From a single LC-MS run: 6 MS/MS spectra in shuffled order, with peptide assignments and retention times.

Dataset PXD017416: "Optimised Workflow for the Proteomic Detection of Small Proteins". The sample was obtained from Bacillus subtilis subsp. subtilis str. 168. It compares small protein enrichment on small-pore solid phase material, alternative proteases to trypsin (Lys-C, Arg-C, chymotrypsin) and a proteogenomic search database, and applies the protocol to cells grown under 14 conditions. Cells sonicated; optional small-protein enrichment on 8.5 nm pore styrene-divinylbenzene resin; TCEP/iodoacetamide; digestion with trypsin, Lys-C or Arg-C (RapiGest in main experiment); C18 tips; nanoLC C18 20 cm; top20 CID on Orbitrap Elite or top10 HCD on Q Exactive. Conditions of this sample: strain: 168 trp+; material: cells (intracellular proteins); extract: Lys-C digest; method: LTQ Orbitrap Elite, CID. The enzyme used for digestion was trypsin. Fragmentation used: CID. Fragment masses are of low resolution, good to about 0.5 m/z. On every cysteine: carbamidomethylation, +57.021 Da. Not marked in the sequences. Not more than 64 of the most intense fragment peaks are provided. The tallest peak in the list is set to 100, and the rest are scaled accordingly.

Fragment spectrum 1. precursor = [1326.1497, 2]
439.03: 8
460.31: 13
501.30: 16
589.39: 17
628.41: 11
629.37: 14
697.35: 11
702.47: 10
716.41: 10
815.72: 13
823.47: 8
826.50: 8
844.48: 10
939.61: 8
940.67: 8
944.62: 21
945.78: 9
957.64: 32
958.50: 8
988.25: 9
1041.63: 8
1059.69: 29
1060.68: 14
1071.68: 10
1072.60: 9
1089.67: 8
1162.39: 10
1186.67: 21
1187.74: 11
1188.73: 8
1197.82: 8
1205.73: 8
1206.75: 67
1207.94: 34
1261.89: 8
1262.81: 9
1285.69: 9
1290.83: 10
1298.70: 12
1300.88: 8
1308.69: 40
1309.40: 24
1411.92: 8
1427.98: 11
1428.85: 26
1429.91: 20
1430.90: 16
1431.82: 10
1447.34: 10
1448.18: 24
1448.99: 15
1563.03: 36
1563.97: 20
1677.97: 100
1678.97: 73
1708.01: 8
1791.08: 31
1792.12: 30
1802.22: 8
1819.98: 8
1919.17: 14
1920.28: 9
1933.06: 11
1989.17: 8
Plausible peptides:
#1 QNQFQSQIDDQIFDELLELAEK (99%)
Interpreted peaks:
460.31 y4
501.30 b4-17
589.39 y5
628.41 b5-18
629.37 b5-17
702.47 y6
716.41 b6-17
815.72 y7
844.48 b7-17
944.62 y8
945.78 y8 M+1
957.64 b8-17
958.50 b8-17 M+1
1041.63 y9-18
1059.69 y9
1060.68 y9 M+1
1071.68 b9-18
1089.67 b9
1186.67 b10-18
1206.75 y10
1207.94 y10 M+1
1428.85 b12-17
1429.91 b12-17 M+1
1563.03 y13
1563.97 y13 M+1
1677.97 y14
1678.97 y14 M+1
1708.01 b14
1791.08 y15
1792.12 y15 M+1
1819.98 b15-17
1919.17 y16
1920.28 y16 M+1
1933.06 b16-17
1989.17 y17-17
RT: 70.1 min

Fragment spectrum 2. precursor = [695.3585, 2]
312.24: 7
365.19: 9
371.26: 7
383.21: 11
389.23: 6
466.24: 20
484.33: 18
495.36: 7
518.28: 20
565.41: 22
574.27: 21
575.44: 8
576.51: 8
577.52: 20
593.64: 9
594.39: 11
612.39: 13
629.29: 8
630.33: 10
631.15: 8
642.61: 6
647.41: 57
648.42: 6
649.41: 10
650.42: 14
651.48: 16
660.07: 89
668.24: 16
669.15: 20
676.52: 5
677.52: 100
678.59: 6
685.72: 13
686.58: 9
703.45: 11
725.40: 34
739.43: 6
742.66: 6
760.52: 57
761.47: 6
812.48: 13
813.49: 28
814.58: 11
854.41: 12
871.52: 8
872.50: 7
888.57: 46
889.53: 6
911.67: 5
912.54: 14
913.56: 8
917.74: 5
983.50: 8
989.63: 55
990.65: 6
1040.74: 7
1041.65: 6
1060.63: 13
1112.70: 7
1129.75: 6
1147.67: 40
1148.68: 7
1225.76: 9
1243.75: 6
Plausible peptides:
#1 ELSATQIEEELK (99%)
Interpreted peaks:
312.24 b3-18
371.26 y3-18
383.21 b4-18
389.23 y3
484.33 b5-18
495.36 y8^2+
518.28 y4
565.41 y10-18^2+
574.27 y10^2+
612.39 b6-18
629.29 y5-18
630.33 b6 or y5-17
647.41 y5
648.42 y5 M+1
725.40 b7-18
760.52 y6
761.47 y6 M+1
854.41 b8-18
871.52 y7-17
872.50 b8
888.57 y7
889.53 y7 M+1
983.50 b9-18
989.63 y8
990.65 y8 M+1
1060.63 y9
1112.70 b10-18
1129.75 y10-18
1147.67 y10
1148.68 y10 M+1
1225.76 b11-18
RT: 38.9 min

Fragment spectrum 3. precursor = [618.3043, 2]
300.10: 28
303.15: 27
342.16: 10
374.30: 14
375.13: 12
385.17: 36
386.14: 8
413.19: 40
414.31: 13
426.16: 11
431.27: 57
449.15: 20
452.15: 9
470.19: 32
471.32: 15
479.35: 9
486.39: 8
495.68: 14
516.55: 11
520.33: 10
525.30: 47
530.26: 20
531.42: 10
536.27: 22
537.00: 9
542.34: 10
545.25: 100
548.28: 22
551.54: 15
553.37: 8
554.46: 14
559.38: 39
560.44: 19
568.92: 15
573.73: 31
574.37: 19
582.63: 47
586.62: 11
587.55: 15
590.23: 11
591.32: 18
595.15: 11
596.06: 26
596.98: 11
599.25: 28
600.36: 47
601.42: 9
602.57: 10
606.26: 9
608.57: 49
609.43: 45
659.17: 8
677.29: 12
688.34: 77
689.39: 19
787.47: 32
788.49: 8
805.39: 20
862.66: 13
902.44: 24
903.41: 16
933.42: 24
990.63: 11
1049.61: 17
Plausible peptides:
#1 VSFDVEQGARGA (99%)
Interpreted peaks:
303.15 y3
374.30 y4
413.19 y5-18
414.31 y5-18 M+1
431.27 y5
449.15 b4
520.33 a5
525.30 y10^2+
530.26 b5-18
545.25 b10^2+
548.28 b5
559.38 y6
560.44 y6 M+1
568.92 y11^2+
659.17 b6-18
677.29 b6
688.34 y7
689.39 y7 M+1
787.47 y8
788.49 y8 M+1
805.39 b7
902.44 y9
903.41 y9 M+1
933.42 b9
1049.61 y10
RT: 27.9 min

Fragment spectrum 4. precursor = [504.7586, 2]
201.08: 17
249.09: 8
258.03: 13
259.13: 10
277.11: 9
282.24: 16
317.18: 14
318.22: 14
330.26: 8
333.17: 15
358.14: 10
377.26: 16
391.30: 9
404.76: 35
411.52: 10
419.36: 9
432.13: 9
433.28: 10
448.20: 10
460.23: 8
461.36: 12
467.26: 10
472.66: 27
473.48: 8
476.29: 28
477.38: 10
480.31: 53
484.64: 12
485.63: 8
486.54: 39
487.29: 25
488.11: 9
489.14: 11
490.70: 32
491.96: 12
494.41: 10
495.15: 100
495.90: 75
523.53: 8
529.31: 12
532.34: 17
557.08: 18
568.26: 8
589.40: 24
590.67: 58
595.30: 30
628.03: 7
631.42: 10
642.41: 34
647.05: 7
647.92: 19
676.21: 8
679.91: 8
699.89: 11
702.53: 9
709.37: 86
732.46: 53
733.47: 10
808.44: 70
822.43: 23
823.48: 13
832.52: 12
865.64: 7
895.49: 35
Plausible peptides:
#1 ISVNDFRTG (99%)
Interpreted peaks:
201.08 b2
282.24 b3-18
333.17 y3
404.76 y7^2+
480.31 y4
495.90 parent-18^2+
529.31 b5
595.30 y5
709.37 y6
808.44 y7
832.52 b7
895.49 y8
RT: 31.1 min

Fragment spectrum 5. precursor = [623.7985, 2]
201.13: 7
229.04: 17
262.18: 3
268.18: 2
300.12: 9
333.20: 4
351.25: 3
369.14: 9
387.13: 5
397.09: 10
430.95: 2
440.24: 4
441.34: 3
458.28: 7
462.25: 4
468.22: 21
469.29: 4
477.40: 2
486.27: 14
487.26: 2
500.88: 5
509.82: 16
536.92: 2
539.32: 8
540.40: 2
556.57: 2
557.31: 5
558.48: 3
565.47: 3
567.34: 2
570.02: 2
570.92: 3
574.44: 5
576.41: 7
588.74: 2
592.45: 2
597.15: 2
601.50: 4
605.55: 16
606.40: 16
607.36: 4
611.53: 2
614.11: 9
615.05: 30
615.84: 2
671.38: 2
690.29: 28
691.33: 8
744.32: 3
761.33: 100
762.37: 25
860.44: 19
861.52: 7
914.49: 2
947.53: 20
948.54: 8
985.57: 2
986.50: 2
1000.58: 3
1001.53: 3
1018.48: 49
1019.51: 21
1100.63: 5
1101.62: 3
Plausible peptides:
#1 VEASVANNEADK (99%)
Interpreted peaks:
201.13 a2
229.04 b2
262.18 y2
300.12 b3
333.20 y3
369.14 b4-18
387.13 b4
458.28 a5
462.25 y4
468.22 b5-18
469.29 b5-18 M+1
486.27 b5
487.26 b5 M+1
509.82 y10^2+
539.32 b6-18
540.40 b6-18 M+1
557.31 b6
574.44 y11^2+
615.05 parent-18^2+
671.38 b7
690.29 y6
691.33 y6 M+1
744.32 y7-17
761.33 y7
762.37 y7 M+1
860.44 y8
861.52 y8 M+1
914.49 b9
947.53 y9
948.54 y9 M+1
985.57 b10
1001.53 y10-17
1018.48 y10
1019.51 y10 M+1
1100.63 b11
1101.62 b11 M+1
RT: 12.9 min

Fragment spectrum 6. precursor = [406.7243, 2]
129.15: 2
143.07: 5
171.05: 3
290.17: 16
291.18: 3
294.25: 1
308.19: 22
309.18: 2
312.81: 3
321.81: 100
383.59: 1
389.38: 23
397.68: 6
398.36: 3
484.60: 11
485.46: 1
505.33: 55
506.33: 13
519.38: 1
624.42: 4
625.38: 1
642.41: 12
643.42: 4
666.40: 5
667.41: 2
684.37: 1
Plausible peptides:
#1 GIHPNFK (98%)
Interpreted peaks:
129.15 y1-18
143.07 a2
171.05 b2
290.17 b3-18
294.25 y2
308.19 b3
321.81 y5^2+
397.68 parent-18^2+
505.33 y4
506.33 y4 M+1
519.38 b5
624.42 y5-18
642.41 y5
643.42 y5 M+1
666.40 b6
667.41 b6 M+1
RT: 11.5 min